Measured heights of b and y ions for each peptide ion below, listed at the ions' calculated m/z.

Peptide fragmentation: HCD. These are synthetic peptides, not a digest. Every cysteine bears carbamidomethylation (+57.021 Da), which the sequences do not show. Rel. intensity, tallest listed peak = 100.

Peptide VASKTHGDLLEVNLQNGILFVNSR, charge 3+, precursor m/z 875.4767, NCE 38
  m=171.113 i=45 (b2)
  m=175.119 i=76 (y1)
  m=258.145 i=15 (b3)
  m=262.151 i=19 (y2)
  m=376.194 i=25 (y3)
  m=398.701 i=24 (b8^2+)
  m=455.243 i=21 (b9^2+)
  m=475.262 i=34 (y4)
  m=576.306 i=22 (b11^2+)
  m=622.331 i=61 (y5)
  m=624.346 i=24 (b6)
  m=735.415 i=100 (y6)
  m=796.395 i=17 (b8)
  m=848.499 i=23 (y7)
  m=905.520 i=61 (y8)
  m=909.479 i=23 (b9)
  m=1019.563 i=82 (y9)
  m=1022.563 i=26 (b10)
  m=1147.622 i=37 (y10)
  m=1151.605 i=33 (b11)
  m=1250.674 i=12 (b12)
  m=1260.706 i=16 (y11)

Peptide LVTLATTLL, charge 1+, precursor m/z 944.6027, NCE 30
  m=132.102 i=10 (y1)
  m=213.160 i=49 (b2)
  m=245.186 i=29 (y2)
  m=314.207 i=100 (b3)
  m=427.292 i=46 (b4)
  m=498.329 i=66 (b5)
  m=518.318 i=8 (y5)
  m=599.376 i=19 (b6)
  m=700.424 i=12 (b7)
  m=813.508 i=7 (b8)

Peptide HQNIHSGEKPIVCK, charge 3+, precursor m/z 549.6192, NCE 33
  m=147.113 i=47 (y1)
  m=266.125 i=31 (b2)
  m=307.143 i=100 (y2)
  m=308.678 i=6 (y5^2+)
  m=315.659 i=41 (b5^2+)
  m=359.175 i=24 (b6^2+)
  m=380.168 i=12 (b3)
  m=387.686 i=14 (b7^2+)
  m=406.212 i=31 (y3)
  m=452.207 i=35 (b8^2+)
  m=493.252 i=73 (b4)
  m=509.273 i=31 (y9^2+)
  m=516.255 i=43 (b9^2+)
  m=519.296 i=16 (y4)
  m=564.781 i=14 (b10^2+)
  m=577.803 i=18 (y10^2+)
  m=616.349 i=88 (y5)
  m=621.323 i=20 (b11^2+)
  m=630.311 i=22 (b5)
  m=634.345 i=8 (y11^2+)
  m=670.857 i=22 (b12^2+)
  m=691.366 i=24 (y12^2+)
  m=744.444 i=14 (y6)
  m=750.872 i=12 (b13^2+)
  m=755.396 i=31 (y13^2+)
  m=903.407 i=24 (b8)
  m=930.508 i=22 (y8)
  m=1017.540 i=37 (y9)
  m=1031.502 i=10 (b9)

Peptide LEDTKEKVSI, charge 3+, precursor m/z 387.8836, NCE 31
  m=132.102 i=73 (y1)
  m=219.134 i=100 (y2)
  m=243.134 i=29 (b2)
  m=318.202 i=4 (y3)
  m=352.221 i=10 (y6^2+)
  m=358.161 i=14 (b3)
  m=402.745 i=36 (y7^2+)
  m=446.297 i=19 (y4)
  m=460.258 i=15 (y8^2+)
  m=515.774 i=36 (b9^2+)
  m=524.780 i=12 (y9^2+)
  m=575.340 i=40 (y5)
  m=703.435 i=22 (y6)
  m=804.483 i=10 (y7)

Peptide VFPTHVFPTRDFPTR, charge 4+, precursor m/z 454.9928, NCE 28
  m=175.119 i=6 (y1)
  m=247.144 i=14 (b2)
  m=318.161 i=5 (y5^2+)
  m=373.219 i=3 (y3)
  m=458.242 i=76 (y11^3+)
  m=491.925 i=28 (y12^3+)
  m=495.262 i=33 (y8^2+)
  m=520.288 i=15 (y4)
  m=524.276 i=100 (y13^3+)
  m=568.796 i=59 (y9^2+)
  m=573.298 i=26 (y14^3+)
  m=582.303 i=3 (b5)
  m=618.330 i=69 (y10^2+)
  m=635.315 i=1 (y5)
  m=686.860 i=52 (y11^2+)
  m=737.383 i=33 (y12^2+)
  m=785.910 i=4 (y13^2+)

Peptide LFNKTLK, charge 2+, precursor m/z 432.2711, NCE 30
  m=147.113 i=33 (y1)
  m=260.197 i=9 (y2)
  m=261.160 i=57 (b2)
  m=302.195 i=6 (y5^2+)
  m=361.245 i=20 (y3)
  m=375.203 i=4 (b3)
  m=375.729 i=61 (y6^2+)
  m=489.340 i=17 (y4)
  m=503.298 i=3 (b4)
  m=603.382 i=100 (y5)
  m=604.345 i=29 (b5)
  m=717.429 i=33 (b6)
  m=750.451 i=93 (y6)

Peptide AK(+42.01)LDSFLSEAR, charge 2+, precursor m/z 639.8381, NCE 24
  m=175.119 i=3 (y1)
  m=242.150 i=100 (b2)
  m=246.156 i=8 (y2)
  m=355.234 i=21 (b3)
  m=375.199 i=5 (y3)
  m=462.231 i=12 (y4)
  m=470.261 i=5 (b4)
  m=557.293 i=1 (b5)
  m=575.315 i=9 (y5)
  m=704.361 i=1 (b6)
  m=722.383 i=4 (y6)
  m=809.415 i=5 (y7)
  m=924.442 i=10 (y8)
  m=1037.526 i=9 (y9)

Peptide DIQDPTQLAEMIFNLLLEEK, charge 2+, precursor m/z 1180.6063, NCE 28
  m=147.113 i=6 (y1)
  m=229.118 i=35 (b2)
  m=276.155 i=35 (y2)
  m=357.177 i=40 (b3)
  m=405.198 i=52 (y3)
  m=472.204 i=55 (b4)
  m=518.282 i=73 (y4)
  m=569.257 i=8 (b5)
  m=631.366 i=54 (y5)
  m=670.304 i=23 (b6)
  m=744.450 i=26 (y6)
  m=798.363 i=33 (b7)
  m=845.958 i=3 (y14^2+)
  m=858.493 i=49 (y7)
  m=911.447 i=73 (b8)
  m=945.008 i=54 (y16^2+)
  m=982.484 i=31 (b9)
  m=1002.522 i=10 (y17^2+)
  m=1005.562 i=100 (y8)
  m=1066.551 i=9 (y18^2+)
  m=1111.527 i=19 (b10)
  m=1118.646 i=55 (y9)
  m=1242.567 i=12 (b11)
  m=1249.686 i=51 (y10)
  m=1355.651 i=9 (b12)
  m=1378.729 i=56 (y11)
  m=1449.766 i=82 (y12)
  m=1562.850 i=33 (y13)
  m=1690.908 i=6 (y14)
  m=1889.009 i=13 (y16)

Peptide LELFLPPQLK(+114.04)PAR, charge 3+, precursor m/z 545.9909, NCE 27
  m=243.134 i=24 (b2)
  m=343.209 i=7 (y3)
  m=349.719 i=1 (y5^2+)
  m=356.218 i=6 (b3)
  m=462.275 i=5 (y7^2+)
  m=503.286 i=5 (b4)
  m=510.801 i=100 (y8^2+)
  m=567.343 i=13 (y9^2+)
  m=585.347 i=4 (y4)
  m=616.370 i=3 (b5)
  m=640.877 i=3 (y10^2+)
  m=697.419 i=6 (y11^2+)
  m=698.431 i=5 (y5)
  m=826.489 i=2 (y6)
  m=923.542 i=8 (y7)
  m=938.535 i=1 (b8)
  m=1020.595 i=13 (y8)

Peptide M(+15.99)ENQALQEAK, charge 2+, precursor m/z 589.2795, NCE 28
  m=147.113 i=31 (y1)
  m=218.150 i=60 (y2)
  m=277.085 i=83 (b2)
  m=330.190 i=3 (y6^2+)
  m=347.193 i=51 (y3)
  m=391.128 i=32 (b3)
  m=394.219 i=2 (y7^2+)
  m=451.241 i=8 (y8^2+)
  m=475.251 i=78 (y4)
  m=515.762 i=1 (y9^2+)
  m=519.187 i=31 (b4)
  m=588.335 i=76 (y5)
  m=590.224 i=32 (b5)
  m=659.372 i=88 (y6)
  m=703.308 i=15 (b6)
  m=787.431 i=44 (y7)
  m=831.367 i=7 (b7)
  m=901.474 i=100 (y8)
  m=960.409 i=8 (b8)
  m=1030.516 i=17 (y9)

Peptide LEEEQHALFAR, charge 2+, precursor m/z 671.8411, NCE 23
  m=550.778 i=100 (y9^2+)
  m=577.346 i=33 (y5)
  m=615.299 i=33 (y10^2+)
  m=714.405 i=67 (y6)

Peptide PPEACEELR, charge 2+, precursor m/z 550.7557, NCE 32
  m=175.119 i=8 (y1)
  m=195.113 i=5 (b2)
  m=288.203 i=24 (y2)
  m=324.155 i=5 (b3)
  m=353.663 i=1 (y5^2+)
  m=395.193 i=3 (b4)
  m=417.246 i=5 (y3)
  m=502.229 i=100 (y8^2+)
  m=546.288 i=6 (y4)
  m=555.223 i=2 (b5)
  m=684.266 i=3 (b6)
  m=706.319 i=12 (y5)
  m=777.356 i=45 (y6)
  m=813.308 i=11 (b7)
  m=906.399 i=39 (y7)
  m=926.392 i=2 (b8)
  m=1003.451 i=77 (y8)

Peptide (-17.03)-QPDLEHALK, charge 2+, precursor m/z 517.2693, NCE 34
  m=147.113 i=100 (y1)
  m=209.092 i=91 (b2)
  m=260.197 i=40 (y2)
  m=299.171 i=1 (y5^2+)
  m=324.119 i=95 (b3)
  m=331.234 i=61 (y3)
  m=352.156 i=2 (b6^2+)
  m=355.713 i=22 (y6^2+)
  m=413.227 i=16 (y7^2+)
  m=437.203 i=16 (b4)
  m=461.753 i=12 (y8^2+)
  m=468.293 i=82 (y4)
  m=566.246 i=26 (b5)
  m=597.336 i=80 (y5)
  m=703.305 i=70 (b6)
  m=710.420 i=28 (y6)
  m=774.342 i=75 (b7)
  m=825.446 i=46 (y7)
  m=887.426 i=31 (b8)

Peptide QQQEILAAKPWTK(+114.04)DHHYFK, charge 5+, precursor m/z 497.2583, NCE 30
  m=147.113 i=29 (y1)
  m=257.124 i=13 (b2)
  m=294.181 i=12 (y2)
  m=385.183 i=10 (b3)
  m=457.245 i=16 (y3)
  m=491.574 i=9 (y10^3+)
  m=514.226 i=44 (b4)
  m=534.272 i=10 (y11^3+)
  m=581.630 i=23 (y13^3+)
  m=594.303 i=7 (y4)
  m=595.291 i=8 (y8^2+)
  m=619.325 i=26 (y14^3+)
  m=627.310 i=13 (b5)
  m=688.331 i=13 (y9^2+)
  m=731.362 i=15 (y5)
  m=736.857 i=100 (y10^2+)
  m=800.905 i=12 (y11^2+)
  m=836.423 i=10 (y12^2+)
  m=846.389 i=7 (y6)
  m=871.942 i=13 (y13^2+)